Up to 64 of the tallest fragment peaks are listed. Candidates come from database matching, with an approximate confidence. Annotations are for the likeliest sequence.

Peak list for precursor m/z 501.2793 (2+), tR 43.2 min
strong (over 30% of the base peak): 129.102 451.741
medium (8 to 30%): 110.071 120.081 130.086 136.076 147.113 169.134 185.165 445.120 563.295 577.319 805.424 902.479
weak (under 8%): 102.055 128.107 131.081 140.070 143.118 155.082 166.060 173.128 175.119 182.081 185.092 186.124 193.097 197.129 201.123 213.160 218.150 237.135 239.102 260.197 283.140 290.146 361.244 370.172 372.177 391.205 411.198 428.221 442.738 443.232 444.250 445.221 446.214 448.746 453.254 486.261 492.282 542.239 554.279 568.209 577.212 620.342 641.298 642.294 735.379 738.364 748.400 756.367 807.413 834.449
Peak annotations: y_1 +K 147.11, y_2 +L 260.20, y_3 +T 361.24, y_4 +M 492.28, y_5 +Q 620.34, y_6 +Q 748.40, y_7 +G 805.42, y_8 +P 902.48, y_8 2+ 451.74, b_2 +VP 197.13, y_1-H2O 129.10, y_1-NH3 130.09, y_8-H2O 2+ 442.74, y_8-NH3 2+ 443.23, a_2 169.13, int. PG 155.08, int. PGQ 283.14, int. PGQQ 411.20, int. PGQQM 542.24
Putative peptide: VPGQQMTLK, fairly high
Formula: C43H76N12O13S
Calculated mass: 1000.5376 Da
Mass error: +6.5 ppm
Matched intensity: 56%
Backbone bonds with an ion: 8 of 8
Organism: Homo sapiens
Precursor neutral mass: 1000.544 Da
Termini: one end was not made by the enzyme
Stretches of unproven order: none

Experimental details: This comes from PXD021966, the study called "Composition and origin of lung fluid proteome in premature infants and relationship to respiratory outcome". The sample analysed here came from Homo sapiens. Global proteomics of tracheal aspirate and plasma from intubated extremely premature infants with lung injury, to find the composition and origin of lung fluid proteins and candidate biomarkers of later respiratory outcome. This deposit contains tracheal aspirate and plasma runs from different infants. The sample: material: blood plasma; clinical group: intubated premature infant with lung injury. Peptides were produced with trypsin as the protease. MS/MS on Q Exactive, fragmentation by HCD.